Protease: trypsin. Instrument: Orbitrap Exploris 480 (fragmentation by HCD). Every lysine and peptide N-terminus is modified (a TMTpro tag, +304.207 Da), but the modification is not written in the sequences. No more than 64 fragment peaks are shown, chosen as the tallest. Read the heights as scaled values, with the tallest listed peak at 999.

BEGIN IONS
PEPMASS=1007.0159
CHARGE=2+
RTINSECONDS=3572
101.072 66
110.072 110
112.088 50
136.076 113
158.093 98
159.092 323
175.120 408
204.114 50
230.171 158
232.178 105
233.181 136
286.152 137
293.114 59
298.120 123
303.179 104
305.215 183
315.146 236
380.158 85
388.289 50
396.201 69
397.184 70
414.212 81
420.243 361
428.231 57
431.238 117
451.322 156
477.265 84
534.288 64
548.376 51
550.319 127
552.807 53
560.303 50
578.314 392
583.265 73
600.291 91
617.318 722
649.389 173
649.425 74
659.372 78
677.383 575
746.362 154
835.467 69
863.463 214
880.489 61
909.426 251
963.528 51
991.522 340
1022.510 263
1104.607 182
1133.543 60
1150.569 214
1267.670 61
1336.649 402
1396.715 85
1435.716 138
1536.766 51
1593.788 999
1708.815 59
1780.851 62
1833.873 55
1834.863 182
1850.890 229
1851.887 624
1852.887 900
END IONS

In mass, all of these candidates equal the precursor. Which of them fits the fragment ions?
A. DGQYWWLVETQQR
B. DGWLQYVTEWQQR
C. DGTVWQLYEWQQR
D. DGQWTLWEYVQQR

Candidate C.

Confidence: 99%
Peak assignments:
  175.12 y1 +R
  303.18 y2 +Q
  431.24 y3 +Q
  617.32 y4 +W
  746.36 y5 +E
  909.43 y6 +Y
  1022.51 y7 +L
  1150.57 y8 +Q
  1336.65 y9 +W
  1435.72 y10 +V
  1536.77 y11 +T
  1593.79 y12 +G
  420.24 b1 +D
  477.27 b2 +G
  578.31 b3 +T
  677.38 b4 +V
  863.46 b5 +W
  991.52 b6 +Q
  1104.61 b7 +L
  1267.67 b8 +Y
  1396.72 b9 +E
  158.09 y1-NH3
  286.15 y2-NH3
  414.21 y3-NH3
  600.29 y4-NH3
  1133.54 y8-NH3
  560.30 b3-H2O
  659.37 b4-H2O
  550.32 a3
  649.39 a4
  835.47 a5
  963.53 a6
  293.11 internal-YE
  315.15 internal-WQ
  428.23 internal-WQL
  101.07 imm(Q)
  112.09 imm(R-NH3)
  136.08 imm(Y)
  159.09 imm(W)
  305.22 tag ion